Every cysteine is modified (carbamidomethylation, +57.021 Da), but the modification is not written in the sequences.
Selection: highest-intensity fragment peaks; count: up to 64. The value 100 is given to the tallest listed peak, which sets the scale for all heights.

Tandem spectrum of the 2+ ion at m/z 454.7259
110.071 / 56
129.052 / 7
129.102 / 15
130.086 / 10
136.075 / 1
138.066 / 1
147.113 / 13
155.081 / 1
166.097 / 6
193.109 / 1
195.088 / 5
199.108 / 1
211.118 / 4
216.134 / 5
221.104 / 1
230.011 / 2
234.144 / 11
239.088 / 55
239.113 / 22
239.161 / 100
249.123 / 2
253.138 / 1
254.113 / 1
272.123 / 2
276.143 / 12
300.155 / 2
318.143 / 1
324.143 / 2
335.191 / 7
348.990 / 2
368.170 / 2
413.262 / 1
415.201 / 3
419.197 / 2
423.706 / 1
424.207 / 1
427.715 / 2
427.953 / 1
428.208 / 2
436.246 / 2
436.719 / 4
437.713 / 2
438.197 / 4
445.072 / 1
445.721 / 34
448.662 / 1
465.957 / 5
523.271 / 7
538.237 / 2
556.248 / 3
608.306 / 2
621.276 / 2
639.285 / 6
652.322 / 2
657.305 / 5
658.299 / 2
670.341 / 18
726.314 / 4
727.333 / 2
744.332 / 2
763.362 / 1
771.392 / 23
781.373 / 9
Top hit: HTFSTTSK 0.99
Modifications: none
Formula: C39H61N11O14
Calculated monoisotopic mass: 907.4399 Da
Intensity explained: 48%
From protein: Reticulon-1 (RTN1, Q16799)
Residues: 91-98
Precursor neutral mass: 907.437 Da
Peaks accounted for:
110.07  imm. H
129.10  y1-H2O
130.09  y1-NH3
147.11  y1
211.12  a2
216.13  y2-H2O
221.10  b2-H2O
234.14  y2
239.11  b2
249.12  TF internal
253.14  y5-H2O^2+
335.19  y3
368.17  b3-H2O
445.72  parent-H2O^2+
523.27  y5
556.25  b5-H2O
652.32  y6-H2O
657.31  b6-H2O
670.34  y6
744.33  b7-H2O
771.39  y7

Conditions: Sample source (organism): Homo sapiens. Tandem mass spectra were obtained by HCD.